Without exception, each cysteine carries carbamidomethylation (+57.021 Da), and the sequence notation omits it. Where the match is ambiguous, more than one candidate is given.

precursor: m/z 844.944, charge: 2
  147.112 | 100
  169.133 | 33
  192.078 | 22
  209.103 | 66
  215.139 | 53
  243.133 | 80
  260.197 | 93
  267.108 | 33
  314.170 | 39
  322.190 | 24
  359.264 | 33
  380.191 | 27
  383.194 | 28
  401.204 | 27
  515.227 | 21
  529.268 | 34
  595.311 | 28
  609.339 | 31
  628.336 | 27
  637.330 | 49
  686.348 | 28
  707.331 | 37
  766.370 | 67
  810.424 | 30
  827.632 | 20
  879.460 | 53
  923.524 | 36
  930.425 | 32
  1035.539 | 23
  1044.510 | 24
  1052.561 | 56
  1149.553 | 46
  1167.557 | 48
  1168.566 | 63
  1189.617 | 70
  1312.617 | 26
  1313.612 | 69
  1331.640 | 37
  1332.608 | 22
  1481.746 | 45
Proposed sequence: IEASVHEISNSYVLK
Confidence: 99%
Competing matches: none
Mods: none | Formula: C75H121N19O25 | Cleavages seen: 11 of 14 | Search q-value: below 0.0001 | Species: Saccharomyces cerevisiae | Residues the ladder does not order: I1-E2, S9-S11
Annotation:
  147.112 | 100 y1+
  169.133 | 33 ?
  192.078 | 22 ?
  209.103 | 66 ?
  215.139 | 53 a2+
  243.133 | 80 b2+
  260.197 | 93 y2+
  267.108 | 33 int(HE)
  314.170 | 39 b3+
  322.190 | 24 ?
  359.264 | 33 y3+
  380.191 | 27 int(HEI)
  383.194 | 28 b4-H2O+
  401.204 | 27 b4+
  515.227 | 21 ?
  529.268 | 34 ?
  595.311 | 28 y10++
  609.339 | 31 ?
  628.336 | 27 ?
  637.330 | 49 b6+
  686.348 | 28 ?
  707.331 | 37 ?
  766.370 | 67 b7+
  810.424 | 30 ?
  827.632 | 20 ?
  879.460 | 53 b8+
  923.524 | 36 y8+
  930.425 | 32 ?
  1035.539 | 23 y9-NH3+
  1044.510 | 24 ?
  1052.561 | 56 y9+
  1149.553 | 46 b11-H2O+
  1167.557 | 48 b11+
  1168.566 | 63 b11+ isotope
  1189.617 | 70 y10+
  1312.617 | 26 b12-H2O+
  1313.612 | 69 ?
  1331.640 | 37 ?
  1332.608 | 22 ?
  1481.746 | 45 ?

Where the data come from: Origin (species): Saccharomyces cerevisiae. Experimental condition: method: Orbitrap Fusion Lumos, C-terminal FLAG tag dataset. Proteins were digested with trypsin.